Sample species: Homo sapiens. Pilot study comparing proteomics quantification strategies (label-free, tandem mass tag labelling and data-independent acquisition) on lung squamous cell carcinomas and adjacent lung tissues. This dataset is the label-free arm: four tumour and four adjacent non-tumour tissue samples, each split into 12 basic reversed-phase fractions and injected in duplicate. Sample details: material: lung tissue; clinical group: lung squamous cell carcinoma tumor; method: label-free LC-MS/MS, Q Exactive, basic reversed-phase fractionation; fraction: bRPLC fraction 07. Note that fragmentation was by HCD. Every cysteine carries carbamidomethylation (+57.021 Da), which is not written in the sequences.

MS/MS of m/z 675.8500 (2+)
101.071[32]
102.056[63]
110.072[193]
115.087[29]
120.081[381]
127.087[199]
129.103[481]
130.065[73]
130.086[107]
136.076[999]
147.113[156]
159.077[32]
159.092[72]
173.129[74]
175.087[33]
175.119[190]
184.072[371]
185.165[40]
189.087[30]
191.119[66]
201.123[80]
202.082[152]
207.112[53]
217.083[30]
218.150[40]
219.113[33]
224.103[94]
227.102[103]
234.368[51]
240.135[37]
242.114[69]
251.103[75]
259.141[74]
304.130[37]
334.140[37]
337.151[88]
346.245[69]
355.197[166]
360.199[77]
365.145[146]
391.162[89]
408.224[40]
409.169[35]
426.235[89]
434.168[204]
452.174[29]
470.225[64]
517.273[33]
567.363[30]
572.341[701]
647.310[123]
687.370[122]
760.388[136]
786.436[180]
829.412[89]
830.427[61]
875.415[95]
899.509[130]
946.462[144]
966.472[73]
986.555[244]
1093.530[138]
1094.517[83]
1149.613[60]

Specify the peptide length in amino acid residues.
It contains 12 residues.

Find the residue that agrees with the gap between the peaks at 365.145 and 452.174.
Observed 87.029, residue mass 87.032, matched to serine (S).

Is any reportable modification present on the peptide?
Yes, namely carbamylation on the N-terminus.

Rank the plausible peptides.
(+43.01)-SAYSLVDPEKAK
Chance of being right: 0.99
Not ruled out: none

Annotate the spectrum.
102.056 [Imm-E], 129.103 [y1-H2O], 130.086 [y1-NH3], 136.076 [Imm-Y], 147.113 [y1], 184.072 [b2-H2O], 201.123 [y2-NH3], 202.082 [b2], 218.150 [y2], 227.102 [internal-PE], 251.103 [internal-YS], 337.151 [a3], 346.245 [y3], 355.197 [internal-PEK], 365.145 [b3], 426.235 [internal-PEKA], 434.168 [b4-H2O], 452.174 [b4], 470.225 [internal-DPEK], 572.341 [y5], 687.370 [y6], 786.436 [y7], 899.509 [y8], 986.555 [y9], 1149.613 [y10]

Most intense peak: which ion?
The peak at m/z 136.076 is assigned to Imm-Y, which represents the immonium ion of tyrosine.

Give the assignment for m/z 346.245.
The peak at m/z 346.245 is y3: the last 3 residues (KAK), charge 1+.

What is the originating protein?
Signal recognition particle subunit SRP72 (SRP72, O76094), residues 489 to 500.